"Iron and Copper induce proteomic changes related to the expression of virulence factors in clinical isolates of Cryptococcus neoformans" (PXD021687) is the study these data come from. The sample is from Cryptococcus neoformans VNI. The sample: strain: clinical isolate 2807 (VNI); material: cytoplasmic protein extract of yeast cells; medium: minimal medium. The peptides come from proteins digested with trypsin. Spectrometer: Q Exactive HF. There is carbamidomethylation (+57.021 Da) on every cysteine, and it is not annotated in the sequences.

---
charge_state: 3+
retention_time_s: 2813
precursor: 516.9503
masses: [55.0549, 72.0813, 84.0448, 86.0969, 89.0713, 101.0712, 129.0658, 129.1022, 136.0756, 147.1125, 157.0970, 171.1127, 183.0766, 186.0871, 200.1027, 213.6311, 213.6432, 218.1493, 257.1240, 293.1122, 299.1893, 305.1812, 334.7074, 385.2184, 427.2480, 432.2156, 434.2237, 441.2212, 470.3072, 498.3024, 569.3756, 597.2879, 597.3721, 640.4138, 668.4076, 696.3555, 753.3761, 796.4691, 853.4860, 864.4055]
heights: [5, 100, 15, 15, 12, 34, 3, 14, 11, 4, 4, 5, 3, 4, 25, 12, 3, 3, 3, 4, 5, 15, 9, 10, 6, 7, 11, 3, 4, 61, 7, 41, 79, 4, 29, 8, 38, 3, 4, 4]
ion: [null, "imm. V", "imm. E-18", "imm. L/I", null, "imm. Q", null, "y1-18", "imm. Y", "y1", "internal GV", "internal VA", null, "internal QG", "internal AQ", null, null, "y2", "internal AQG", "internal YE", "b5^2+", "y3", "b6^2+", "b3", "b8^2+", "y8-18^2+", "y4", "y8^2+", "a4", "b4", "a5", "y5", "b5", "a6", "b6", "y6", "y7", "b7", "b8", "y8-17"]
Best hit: REVIVAQGVYESAK [confident]
Modifications: none
Elemental formula: C68H113N19O22
Calculated monoisotopic mass: 1547.8308 Da
Bonds covered: 11 of 13
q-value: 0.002
Cleavage: one end was not made by the enzyme
Residues whose order the peaks leave open: R1-V3